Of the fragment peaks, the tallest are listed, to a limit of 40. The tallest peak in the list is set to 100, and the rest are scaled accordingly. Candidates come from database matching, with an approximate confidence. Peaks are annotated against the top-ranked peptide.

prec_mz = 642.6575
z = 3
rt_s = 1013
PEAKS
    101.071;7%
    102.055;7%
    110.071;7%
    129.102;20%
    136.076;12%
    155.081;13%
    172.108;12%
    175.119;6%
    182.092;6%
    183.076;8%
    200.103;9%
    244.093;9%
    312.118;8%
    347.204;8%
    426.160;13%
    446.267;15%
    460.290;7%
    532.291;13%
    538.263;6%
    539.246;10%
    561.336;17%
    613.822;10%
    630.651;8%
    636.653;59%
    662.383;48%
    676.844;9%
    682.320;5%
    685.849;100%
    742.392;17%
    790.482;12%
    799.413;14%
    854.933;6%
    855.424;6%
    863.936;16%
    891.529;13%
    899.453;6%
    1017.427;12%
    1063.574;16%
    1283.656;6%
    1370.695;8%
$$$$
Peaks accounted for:
101.071,a1
102.055,imm(E)
136.076,imm(Y)
172.108,a2
175.119,y1
182.092,b2-H2O
183.076,b2-NH3
200.103,b2
244.093,internal EN
312.118,b3-NH3
347.204,y3
426.160,b4-NH3
446.267,y8(2+)
460.290,y4
532.291,y10(2+)
538.263,b5-H2O
539.246,b5-NH3
561.336,y5
613.822,y11(2+)
636.653,parent-H2O(3+)
662.383,y6
676.844,y13-H2O(2+)
682.320,b7-H2O
685.849,y13(2+)
742.392,y14(2+)
790.482,y7
799.413,y15(2+)
854.933,y16-H2O(2+)
855.424,y16-NH3(2+)
863.936,y16(2+)
891.529,y8
899.453,y17(2+)
1017.427,b10-H2O
1063.574,y10
1283.656,y12
1370.695,y13
Top candidate: QAENISGYGDTKTTITAR - 99%
Mods: none
Theoretical neutral mass: 1924.9490 Da
Observed mass: 1924.951 Da
Residues the ladder does not order: G9-D10, T16-A17

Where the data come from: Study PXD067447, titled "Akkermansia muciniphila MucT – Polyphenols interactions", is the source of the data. The sample derives from Akkermansia muciniphila ATCC BAA-835. The peptides result from digestion with trypsin. For these measurements the instrument was Orbitrap Exploris 480 and fragmentation was done by HCD.